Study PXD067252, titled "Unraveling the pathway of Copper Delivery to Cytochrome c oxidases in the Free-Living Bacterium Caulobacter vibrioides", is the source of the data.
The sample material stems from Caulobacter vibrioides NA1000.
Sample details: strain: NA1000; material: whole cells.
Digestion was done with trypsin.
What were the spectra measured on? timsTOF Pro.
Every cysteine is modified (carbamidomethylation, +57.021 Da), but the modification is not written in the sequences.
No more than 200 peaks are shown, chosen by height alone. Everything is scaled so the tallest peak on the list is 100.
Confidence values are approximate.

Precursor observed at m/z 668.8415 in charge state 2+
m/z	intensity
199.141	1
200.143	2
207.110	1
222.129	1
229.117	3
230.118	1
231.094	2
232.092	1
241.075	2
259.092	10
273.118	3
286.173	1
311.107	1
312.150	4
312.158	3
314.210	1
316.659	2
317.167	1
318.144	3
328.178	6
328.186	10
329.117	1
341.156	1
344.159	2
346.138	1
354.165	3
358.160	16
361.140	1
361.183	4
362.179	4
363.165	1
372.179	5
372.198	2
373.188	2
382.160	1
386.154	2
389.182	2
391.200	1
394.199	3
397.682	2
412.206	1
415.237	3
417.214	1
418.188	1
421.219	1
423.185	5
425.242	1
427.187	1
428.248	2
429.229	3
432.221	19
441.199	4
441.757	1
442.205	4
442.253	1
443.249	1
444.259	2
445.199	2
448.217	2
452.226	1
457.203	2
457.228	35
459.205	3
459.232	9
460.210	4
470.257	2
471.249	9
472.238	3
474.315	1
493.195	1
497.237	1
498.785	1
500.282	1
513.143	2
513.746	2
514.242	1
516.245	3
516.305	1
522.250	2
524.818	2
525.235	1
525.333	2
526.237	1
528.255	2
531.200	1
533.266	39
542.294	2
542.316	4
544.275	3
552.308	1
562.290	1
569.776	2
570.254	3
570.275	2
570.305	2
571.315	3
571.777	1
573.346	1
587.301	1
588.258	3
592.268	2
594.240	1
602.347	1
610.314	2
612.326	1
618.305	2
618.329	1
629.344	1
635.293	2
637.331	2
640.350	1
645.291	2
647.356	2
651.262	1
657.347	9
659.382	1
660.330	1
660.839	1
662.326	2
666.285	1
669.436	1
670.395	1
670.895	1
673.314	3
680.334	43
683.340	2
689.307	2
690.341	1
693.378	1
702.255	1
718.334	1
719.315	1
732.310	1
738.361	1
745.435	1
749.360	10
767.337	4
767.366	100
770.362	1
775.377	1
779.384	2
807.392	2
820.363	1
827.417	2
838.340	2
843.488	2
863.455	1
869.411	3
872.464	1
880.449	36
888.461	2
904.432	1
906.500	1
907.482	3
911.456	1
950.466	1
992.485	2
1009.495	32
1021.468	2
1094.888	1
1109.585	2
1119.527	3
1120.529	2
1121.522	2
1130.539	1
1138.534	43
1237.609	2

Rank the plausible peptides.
{"VVEEISFTAADR": "near certain"}

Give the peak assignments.
| m/z | ion |
|---|---|
| 199.141 | b2 |
| 229.117 | internal-VE |
| 259.092 | internal-EE |
| 273.118 | y2-17 |
| 328.186 | b3 |
| 344.159 | y3-17 |
| 358.160 | internal-VEE |
| 361.183 | y3 |
| 391.200 | internal-FTAA |
| 432.221 | y4 |
| 457.228 | b4 |
| 459.205 | internal-EEIS |
| 516.245 | y5-17 |
| 533.266 | y5 |
| 542.316 | a5 |
| 552.308 | b5-18 |
| 569.776 | y10^2+ |
| 570.275 | y10^2+ 13C |
| 570.305 | b5 |
| 629.344 | a6 |
| 657.347 | b6 |
| 660.330 | precursor-17^2+ |
| 662.326 | y6-18 |
| 680.334 | y6 |
| 749.360 | y7-18 |
| 767.366 | y7 |
| 880.449 | y8 |
| 1009.495 | y9 |
| 1138.534 | y10 |
| 1237.609 | y11 |